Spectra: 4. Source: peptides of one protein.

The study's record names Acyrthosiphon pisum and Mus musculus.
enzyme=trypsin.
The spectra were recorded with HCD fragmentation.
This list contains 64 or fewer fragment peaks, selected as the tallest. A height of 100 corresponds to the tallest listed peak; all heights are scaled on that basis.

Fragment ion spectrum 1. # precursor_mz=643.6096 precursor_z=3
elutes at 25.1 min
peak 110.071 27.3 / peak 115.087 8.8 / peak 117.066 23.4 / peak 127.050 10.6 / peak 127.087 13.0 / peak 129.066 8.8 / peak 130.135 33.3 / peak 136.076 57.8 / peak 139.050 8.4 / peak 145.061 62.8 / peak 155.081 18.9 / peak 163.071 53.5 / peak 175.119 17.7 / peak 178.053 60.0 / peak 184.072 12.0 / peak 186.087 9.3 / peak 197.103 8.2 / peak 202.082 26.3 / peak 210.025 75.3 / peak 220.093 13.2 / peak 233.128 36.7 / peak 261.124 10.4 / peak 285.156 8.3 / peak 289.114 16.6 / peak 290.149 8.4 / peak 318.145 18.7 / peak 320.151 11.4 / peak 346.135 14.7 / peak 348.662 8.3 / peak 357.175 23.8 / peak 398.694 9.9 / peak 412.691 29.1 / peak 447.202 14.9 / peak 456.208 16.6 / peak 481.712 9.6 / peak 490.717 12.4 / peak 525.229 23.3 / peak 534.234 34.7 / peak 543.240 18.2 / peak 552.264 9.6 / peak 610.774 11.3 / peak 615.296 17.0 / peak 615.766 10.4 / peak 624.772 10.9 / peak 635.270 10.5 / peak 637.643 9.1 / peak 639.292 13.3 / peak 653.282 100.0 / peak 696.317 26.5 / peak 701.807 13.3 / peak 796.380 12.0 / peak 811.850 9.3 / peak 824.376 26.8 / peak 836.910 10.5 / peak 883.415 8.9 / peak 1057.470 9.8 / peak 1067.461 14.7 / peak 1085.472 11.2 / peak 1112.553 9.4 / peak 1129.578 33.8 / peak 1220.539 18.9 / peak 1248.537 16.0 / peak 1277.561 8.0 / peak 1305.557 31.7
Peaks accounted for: 653.282 (b14^2); 145.061 (y2-H2O); 136.076 (imm. Y); 163.071 (y2); 233.128 (internal PY-CO); 534.234 (b12-H2O^2); 1305.557 (b14); 412.691 (b9^2); 110.071 (imm. H); 824.376 (b9); 696.317 (b8); 202.082 (y3-H2O); 155.081 (internal GP); 1220.539 (a13); 318.145 (internal YGP); 543.240 (b12^2); 456.208 (b10^2); 289.114 (y4-H2O); 1248.537 (b13); 447.202 (b10-H2O^2); 1067.461 (b12-H2O); 346.135 (y5-H2O); 639.292 (b7); 701.807 (b15^2); 220.093 (y3); 127.087 (internal GP-CO); 490.717 (b11-H2O^2); 796.380 (a9); 320.151 (b7^2); 1085.472 (b12); 624.772 (b13^2); 261.124 (internal PY); 615.766 (b13-H2O^2); 1057.470 (a12); 552.264 (b6); 186.087 (internal GQ); 811.850 (b17^2); 348.662 (b8^2); 197.103 (b2-NH3); 1277.561 (a14)
Shortlist:
1. GRHGSGSGQSSSYGPYGSGSG - firm

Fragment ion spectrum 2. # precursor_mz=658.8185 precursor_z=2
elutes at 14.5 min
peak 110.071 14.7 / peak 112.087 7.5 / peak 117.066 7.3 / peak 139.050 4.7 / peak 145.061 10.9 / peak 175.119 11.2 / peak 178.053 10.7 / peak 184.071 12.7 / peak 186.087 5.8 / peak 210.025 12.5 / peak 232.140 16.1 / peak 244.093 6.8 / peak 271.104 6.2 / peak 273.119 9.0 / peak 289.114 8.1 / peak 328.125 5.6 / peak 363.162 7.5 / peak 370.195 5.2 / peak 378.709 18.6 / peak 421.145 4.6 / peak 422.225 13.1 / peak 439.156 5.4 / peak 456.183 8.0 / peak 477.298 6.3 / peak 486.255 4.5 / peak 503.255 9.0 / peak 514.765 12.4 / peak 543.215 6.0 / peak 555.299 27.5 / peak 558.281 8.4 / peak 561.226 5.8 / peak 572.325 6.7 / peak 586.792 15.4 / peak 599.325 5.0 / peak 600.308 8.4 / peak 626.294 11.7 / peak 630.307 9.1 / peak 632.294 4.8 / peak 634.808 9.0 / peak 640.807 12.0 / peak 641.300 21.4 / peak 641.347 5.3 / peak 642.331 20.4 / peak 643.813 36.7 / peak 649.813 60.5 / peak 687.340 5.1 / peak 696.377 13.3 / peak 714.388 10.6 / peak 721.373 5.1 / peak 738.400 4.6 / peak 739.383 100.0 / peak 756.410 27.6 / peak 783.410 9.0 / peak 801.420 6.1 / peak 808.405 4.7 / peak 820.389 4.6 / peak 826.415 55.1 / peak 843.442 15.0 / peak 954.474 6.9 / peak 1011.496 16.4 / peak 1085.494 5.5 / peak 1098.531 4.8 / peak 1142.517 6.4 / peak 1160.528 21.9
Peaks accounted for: 739.383 (y7-NH3); 649.813 (precursor-H2O^2); 826.415 (y8-NH3); 756.410 (y7); 555.299 (y5-NH3); 642.331 (y6-NH3); 378.709 (y7^2); 1011.496 (y10-NH3); 232.140 (y2); 586.792 (y12^2); 843.442 (y8); 422.225 (y8^2); 184.071 (b3-H2O); 514.765 (y10^2); 175.119 (y1); 145.061 (b2); 630.307 (y13^2); 273.119 (internal SGQ); 558.281 (y11^2); 289.114 (b4); 456.183 (b6-H2O); 112.087 (imm. R-NH3); 117.066 (a2); 954.474 (y9-NH3); 572.325 (y5); 1142.517 (b13); 271.104 (b4-H2O); 543.215 (b7-H2O); 186.087 (internal GQ); 561.226 (b7); 328.125 (b5-H2O); 1085.494 (b12); 641.347 (y6-H2O); 370.195 (y7-NH3^2); 1098.531 (y11-NH3); 738.400 (y7-H2O); 486.255 (y9^2)
Shortlist:
1. GSGSGQSPSPSRGR - firm

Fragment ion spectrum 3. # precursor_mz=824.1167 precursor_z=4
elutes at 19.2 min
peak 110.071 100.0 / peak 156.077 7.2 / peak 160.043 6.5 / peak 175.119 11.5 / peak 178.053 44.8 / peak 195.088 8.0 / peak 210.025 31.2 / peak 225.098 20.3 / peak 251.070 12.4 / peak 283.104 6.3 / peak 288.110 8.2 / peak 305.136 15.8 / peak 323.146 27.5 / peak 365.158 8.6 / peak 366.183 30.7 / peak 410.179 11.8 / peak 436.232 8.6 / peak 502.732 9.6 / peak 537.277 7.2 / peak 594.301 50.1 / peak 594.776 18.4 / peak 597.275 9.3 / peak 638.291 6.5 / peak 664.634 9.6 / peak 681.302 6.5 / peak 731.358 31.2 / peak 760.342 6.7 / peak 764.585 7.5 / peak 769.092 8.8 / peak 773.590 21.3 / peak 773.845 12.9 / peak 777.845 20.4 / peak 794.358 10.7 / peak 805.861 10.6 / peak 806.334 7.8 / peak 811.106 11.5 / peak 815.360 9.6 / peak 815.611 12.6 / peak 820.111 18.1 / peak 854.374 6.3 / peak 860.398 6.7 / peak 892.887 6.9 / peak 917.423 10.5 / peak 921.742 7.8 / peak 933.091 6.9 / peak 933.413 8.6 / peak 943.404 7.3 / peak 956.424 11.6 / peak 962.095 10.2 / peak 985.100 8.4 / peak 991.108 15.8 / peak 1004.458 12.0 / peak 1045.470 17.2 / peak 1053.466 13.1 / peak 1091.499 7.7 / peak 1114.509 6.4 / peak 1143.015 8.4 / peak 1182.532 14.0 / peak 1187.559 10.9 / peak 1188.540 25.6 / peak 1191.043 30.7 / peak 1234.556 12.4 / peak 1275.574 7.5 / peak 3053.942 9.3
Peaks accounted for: 110.071 (imm. H); 594.301 (y6); 731.358 (y7); 1191.043 (y25^2); 366.183 (y7^2); 323.146 (b3); 1188.540 (y12); 777.845 (y33^4); 225.098 (internal HS); 594.776 (y12^2); 1045.470 (y22^2); 991.108 (y32^3); 305.136 (b3-H2O); 1182.532 (y25-NH3^2); 1053.466 (b23^2); 1234.556 (y26^2); 1004.458 (y10); 410.179 (b4); 175.119 (y1); 794.358 (y25^3); 917.423 (y9); 962.095 (y31^3); 502.732 (y10^2); 436.232 (y4); 195.088 (internal GH); 1275.574 (y13); 537.277 (y5); 933.091 (y30^3); 860.398 (y8); 638.291 (y13^2)
Shortlist:
1. GQHSSGSGQSPGHGQRGSGSGQSPSSGQ[Deamidated]HGTGFGR - firm

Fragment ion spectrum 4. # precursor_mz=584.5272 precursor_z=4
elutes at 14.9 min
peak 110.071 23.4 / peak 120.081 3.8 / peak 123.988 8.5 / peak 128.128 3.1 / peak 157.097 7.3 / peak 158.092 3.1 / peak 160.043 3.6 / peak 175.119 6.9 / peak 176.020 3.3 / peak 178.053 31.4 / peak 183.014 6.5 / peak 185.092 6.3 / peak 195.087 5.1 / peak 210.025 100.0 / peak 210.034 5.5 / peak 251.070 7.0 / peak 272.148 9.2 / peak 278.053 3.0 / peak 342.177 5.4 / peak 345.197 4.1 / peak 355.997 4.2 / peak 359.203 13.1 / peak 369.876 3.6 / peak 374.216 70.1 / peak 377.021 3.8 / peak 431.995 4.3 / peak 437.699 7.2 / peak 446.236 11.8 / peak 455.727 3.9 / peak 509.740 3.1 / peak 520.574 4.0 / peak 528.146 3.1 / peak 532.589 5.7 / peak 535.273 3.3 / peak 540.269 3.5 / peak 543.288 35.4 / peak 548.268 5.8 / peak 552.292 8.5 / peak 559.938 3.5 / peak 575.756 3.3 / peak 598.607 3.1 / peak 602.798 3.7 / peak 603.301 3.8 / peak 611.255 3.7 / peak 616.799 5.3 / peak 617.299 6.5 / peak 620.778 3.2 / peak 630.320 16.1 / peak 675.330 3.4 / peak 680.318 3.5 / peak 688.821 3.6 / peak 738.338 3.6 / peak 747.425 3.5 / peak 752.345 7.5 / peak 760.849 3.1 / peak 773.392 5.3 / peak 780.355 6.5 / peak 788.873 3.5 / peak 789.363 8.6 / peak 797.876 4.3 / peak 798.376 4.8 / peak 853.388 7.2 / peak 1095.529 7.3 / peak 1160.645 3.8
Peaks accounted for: 543.288 (y5); 110.071 (imm. H); 630.320 (y6); 359.203 (y3); 446.236 (y4); 272.148 (y5^2); 789.363 (b17^2); 752.345 (b16-NH3^2); 1095.529 (b11); 853.388 (b18^2); 175.119 (y1); 617.299 (b12^2 M+1); 780.355 (b17-H2O^2); 548.268 (b11^2); 342.177 (y3-NH3); 773.392 (b8); 616.799 (b12^2); 798.376 (y8-NH3); 455.727 (b9^2); 688.821 (b14^2); 680.318 (b14-NH3^2); 158.092 (y1-NH3); 760.849 (b16^2)
Shortlist:
1. SGSRQSLGHGQHGSGSGQSPSPSR - firm

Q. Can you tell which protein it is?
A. Hornerin (HRNR, Q86YZ3, Homo sapiens).